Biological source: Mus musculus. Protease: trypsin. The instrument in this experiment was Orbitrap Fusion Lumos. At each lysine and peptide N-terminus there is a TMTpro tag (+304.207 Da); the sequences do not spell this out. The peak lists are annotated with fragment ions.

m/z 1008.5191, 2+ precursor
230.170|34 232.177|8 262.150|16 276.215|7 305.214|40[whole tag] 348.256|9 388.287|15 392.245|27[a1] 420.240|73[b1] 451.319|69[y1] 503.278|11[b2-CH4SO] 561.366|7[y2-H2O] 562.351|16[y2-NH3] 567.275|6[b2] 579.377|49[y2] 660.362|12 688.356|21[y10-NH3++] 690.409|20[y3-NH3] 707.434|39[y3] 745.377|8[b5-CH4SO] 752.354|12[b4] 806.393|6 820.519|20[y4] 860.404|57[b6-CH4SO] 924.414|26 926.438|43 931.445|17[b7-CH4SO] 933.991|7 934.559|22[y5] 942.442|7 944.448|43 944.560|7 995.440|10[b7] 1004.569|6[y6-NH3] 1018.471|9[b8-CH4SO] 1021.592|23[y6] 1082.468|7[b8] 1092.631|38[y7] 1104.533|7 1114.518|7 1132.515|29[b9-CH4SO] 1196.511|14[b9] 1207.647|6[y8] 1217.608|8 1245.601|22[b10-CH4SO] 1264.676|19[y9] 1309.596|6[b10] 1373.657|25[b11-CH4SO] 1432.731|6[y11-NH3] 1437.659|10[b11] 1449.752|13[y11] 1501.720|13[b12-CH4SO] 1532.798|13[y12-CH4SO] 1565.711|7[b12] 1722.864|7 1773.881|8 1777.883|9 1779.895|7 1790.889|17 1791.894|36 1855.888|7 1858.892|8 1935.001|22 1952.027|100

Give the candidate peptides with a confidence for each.
DM(ox)GQGDASNLQQK
How sure: 99%

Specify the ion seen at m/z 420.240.
m/z 420.240 is due to b1, that is, the first residue (D), charge 1+.

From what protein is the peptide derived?
Large neutral amino acids transporter small subunit 1 (Slc7a5, Q9Z127), residues 223 to 235.

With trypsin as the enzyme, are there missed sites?
There are none.

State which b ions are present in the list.
b1, b2, b4, b7, b8, b9, b10, b11 and b12.